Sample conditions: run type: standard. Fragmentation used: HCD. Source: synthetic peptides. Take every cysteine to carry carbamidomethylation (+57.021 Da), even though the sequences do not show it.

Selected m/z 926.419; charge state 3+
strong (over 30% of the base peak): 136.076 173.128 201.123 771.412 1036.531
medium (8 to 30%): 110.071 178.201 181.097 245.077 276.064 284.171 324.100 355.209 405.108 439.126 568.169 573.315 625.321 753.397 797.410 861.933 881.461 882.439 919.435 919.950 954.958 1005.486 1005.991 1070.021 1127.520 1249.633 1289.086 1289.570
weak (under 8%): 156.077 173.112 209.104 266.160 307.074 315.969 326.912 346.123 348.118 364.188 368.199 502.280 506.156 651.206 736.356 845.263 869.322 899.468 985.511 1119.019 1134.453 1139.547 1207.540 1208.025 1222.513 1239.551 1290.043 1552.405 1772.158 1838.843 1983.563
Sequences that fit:
- TVYCDETADESSGINVHQPTAFAHK (99%)
Chemical formula: C118H177N33O43S
Calculated mass: 2776.2399 Da
Matched intensity: 79%
Bond coverage: 17 of 24
Peaks accounted for:
H immonium 110.071
Y immonium 136.076
a2 173.128
b2 201.123
int. AH 209.104
int. DE 245.077
y2-H2O 266.160
int. CD 276.064
y2 284.171
int. YC 324.100
int. DET 346.123
y3 355.209
b3 364.188
int. CDE 405.108
int. YCD 439.126
y4 502.280
int. CDET 506.156
int. YCDE 568.169
y5 573.315
y11++ 625.321
y7-H2O 753.397
y7 771.412
y15++ 797.410
y16++ 861.933
b7 869.322
y8-H2O 881.461
y8-NH3 882.439
y8 899.468
y17++ 919.435
y18++ 954.958
y19++ 1005.486
y19++ iso1 1005.991
y9 1036.531
y20++ 1070.021
y21-NH3++ 1119.019
y21++ 1127.520
y22++ 1207.540
y11 1249.633
y23++ 1289.086